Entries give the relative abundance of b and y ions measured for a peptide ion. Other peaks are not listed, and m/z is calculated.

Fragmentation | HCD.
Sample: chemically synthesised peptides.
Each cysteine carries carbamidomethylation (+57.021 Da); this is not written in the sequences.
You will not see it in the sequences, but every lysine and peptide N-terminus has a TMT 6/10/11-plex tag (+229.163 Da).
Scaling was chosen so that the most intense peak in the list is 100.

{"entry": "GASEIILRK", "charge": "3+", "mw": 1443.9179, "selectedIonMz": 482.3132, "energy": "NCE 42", "mz": [913.556, 871.629, 800.472, 758.545, 687.387, 579.874, 574.303, 535.332, 532.377, 500.839, 445.261, 436.318, 379.776, 376.276, 358.229, 323.234, 287.192, 266.692], "intensity": [5.0, 2.0, 16.0, 2.0, 46.0, 4.0, 100.0, 5.0, 1.0, 2.0, 23.0, 17.0, 2.0, 44.0, 15.0, 2.0, 7.0, 1.0], "label": ["b7", "y5", "b6", "y4", "b5", "y8++", "b4", "b8++", "y2", "y6++", "b3", "y5++", "y4++", "y1", "b2", "y3++", "b1", "y2++"]}

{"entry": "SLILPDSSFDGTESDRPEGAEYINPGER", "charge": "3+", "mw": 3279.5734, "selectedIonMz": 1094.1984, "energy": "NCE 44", "mz": [1331.623, 1264.544, 1234.570, 1105.527, 1048.506, 988.951, 977.469, 868.534, 848.426, 845.395, 744.365, 685.363, 656.454, 572.279, 543.370, 458.236, 430.286, 361.183, 317.202, 304.162, 175.119], "intensity": [12.0, 2.0, 2.0, 11.0, 3.0, 2.0, 2.0, 4.0, 10.0, 2.0, 5.0, 4.0, 21.0, 6.0, 55.0, 27.0, 100.0, 2.0, 94.0, 2.0, 37.0], "label": ["y12", "y23++", "y11", "y10", "y9", "y18++", "y8", "b6", "y7", "y15++", "y13++", "y6", "b4", "y5", "b3", "y4", "b2", "y3", "b1", "y2", "y1"]}

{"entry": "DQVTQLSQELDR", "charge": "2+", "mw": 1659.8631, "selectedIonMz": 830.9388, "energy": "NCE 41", "mz": [1316.680, 1188.622, 1089.553, 1001.547, 988.506, 914.514, 860.447, 801.430, 747.363, 673.372, 660.331, 572.324, 532.273, 473.256, 403.230, 345.197, 290.146, 175.119], "intensity": [3.0, 2.0, 5.0, 4.0, 3.0, 7.0, 4.0, 26.0, 8.0, 19.0, 4.0, 32.0, 6.0, 60.0, 17.0, 73.0, 7.0, 100.0], "label": ["y11", "y10", "y9", "b7", "y8", "b6", "y7", "b5", "y6", "b4", "y5", "b3", "y4", "b2", "y3", "b1", "y2", "y1"]}

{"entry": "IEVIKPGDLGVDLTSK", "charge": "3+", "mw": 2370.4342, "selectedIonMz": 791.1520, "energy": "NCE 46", "mz": [1330.742, 1176.667, 1061.640, 1041.707, 948.556, 891.535, 848.008, 792.466, 740.961, 712.450, 684.449, 677.440, 655.908, 571.365, 564.355, 521.357, 472.297, 463.308, 376.276, 343.254], "intensity": [5.0, 1.0, 4.0, 2.0, 5.0, 2.0, 4.0, 8.0, 3.0, 2.0, 23.0, 18.0, 19.0, 55.0, 18.0, 11.0, 100.0, 25.0, 24.0, 35.0], "label": ["y11", "y9", "y8", "b5", "y7", "y6", "b12++", "y5", "b10++", "b9++", "b4", "y4", "b8++", "b3", "y3", "b5++", "b2", "y2", "y1", "b1"]}